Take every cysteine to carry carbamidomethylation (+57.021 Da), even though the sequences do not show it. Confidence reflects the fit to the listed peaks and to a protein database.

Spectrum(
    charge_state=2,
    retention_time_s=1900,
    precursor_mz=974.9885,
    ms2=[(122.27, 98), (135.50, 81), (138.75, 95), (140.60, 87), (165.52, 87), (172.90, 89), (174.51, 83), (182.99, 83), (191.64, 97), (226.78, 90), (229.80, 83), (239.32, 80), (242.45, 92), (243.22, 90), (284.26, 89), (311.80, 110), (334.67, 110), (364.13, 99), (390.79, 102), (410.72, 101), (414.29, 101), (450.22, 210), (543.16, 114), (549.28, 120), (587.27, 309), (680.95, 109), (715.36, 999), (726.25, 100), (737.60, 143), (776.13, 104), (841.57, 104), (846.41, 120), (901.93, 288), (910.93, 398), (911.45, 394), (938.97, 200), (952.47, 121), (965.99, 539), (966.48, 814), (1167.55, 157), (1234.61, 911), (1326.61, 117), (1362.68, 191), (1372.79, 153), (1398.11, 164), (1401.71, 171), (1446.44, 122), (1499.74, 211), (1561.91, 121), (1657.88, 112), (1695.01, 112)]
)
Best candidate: KEEAEKPVTSATEVSSEK (prob. 0.90)
Mods: none
Monoisotopic mass: 1947.9637 Da
Explained intensity: 53%
Backbone bonds with an ion: 7 of 17
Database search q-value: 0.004
From protein: Ataxin-2 homolog (ath1, Q9USW1)
Protein positions: 366-383
Species: Schizosaccharomyces pombe
Observed mass: 1947.962 Da
Labelled peaks:
y4: 450.22
y5: 549.28
b5: 587.27
b6: 715.36
y16++: 846.41
b17++: 901.93
y17++: 910.93
p-H2O++: 965.99
p-NH3++: 966.48
y12: 1234.61
y13: 1362.68
b14: 1499.74

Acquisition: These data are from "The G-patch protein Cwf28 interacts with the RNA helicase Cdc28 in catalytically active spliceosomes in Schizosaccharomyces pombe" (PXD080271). Species of origin: Schizosaccharomyces pombe. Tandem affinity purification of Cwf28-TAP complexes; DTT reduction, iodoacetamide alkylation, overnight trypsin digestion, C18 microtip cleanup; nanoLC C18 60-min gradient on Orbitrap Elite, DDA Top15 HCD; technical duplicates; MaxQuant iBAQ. Sample conditions: strain: h- cwf28-TAP::KanMX4; genotype: Cwf28 C-terminally TAP-tagged; material: tandem affinity purification eluate from cells; treatment: bait: Cwf28-TAP; medium: YE + 5S, 32 °C; extract: tandem affinity purification, tryptic digest. The protein sample was treated with trypsin for digestion. Instrument: LTQ Orbitrap Elite (fragmentation by HCD).